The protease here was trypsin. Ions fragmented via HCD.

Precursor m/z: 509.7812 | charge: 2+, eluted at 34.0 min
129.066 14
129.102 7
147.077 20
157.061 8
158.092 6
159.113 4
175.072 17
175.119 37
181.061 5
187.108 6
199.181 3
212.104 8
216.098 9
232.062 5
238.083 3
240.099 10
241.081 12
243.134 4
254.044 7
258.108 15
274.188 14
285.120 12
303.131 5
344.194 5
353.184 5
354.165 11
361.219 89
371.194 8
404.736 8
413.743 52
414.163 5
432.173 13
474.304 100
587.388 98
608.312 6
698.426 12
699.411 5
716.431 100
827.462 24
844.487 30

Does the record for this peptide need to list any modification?
No.

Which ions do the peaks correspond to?
mz,ion
175.119,y1 +R
274.188,y2 +V
361.219,y3 +S
474.304,y4 +L
587.388,y5 +L
716.431,y6 +E
844.487,y7 +Q
175.072,b2 +SS
303.131,b3 +Q
432.173,b4 +E
158.092,y1-17
344.194,y3-17
698.426,y6-18
699.411,y6-17
827.462,y7-17
413.743,y7-18(2+)
157.061,b2-18
285.120,b3-18
414.163,b4-18
147.077,a2
159.113,SV-28 internal
187.108,SV internal
216.098,SQ internal
240.099,QE-18 internal
243.134,EL internal
258.108,QE internal
353.184,QEL-18 internal
371.194,QEL internal

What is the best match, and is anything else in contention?
SSQELLSVR (0.99)

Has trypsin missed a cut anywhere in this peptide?
Zero.

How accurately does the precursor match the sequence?
Calculated m/z: 509.7800; error: +2.3 ppm.

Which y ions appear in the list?
y1, y2, y3, y4, y5, y6 and y7.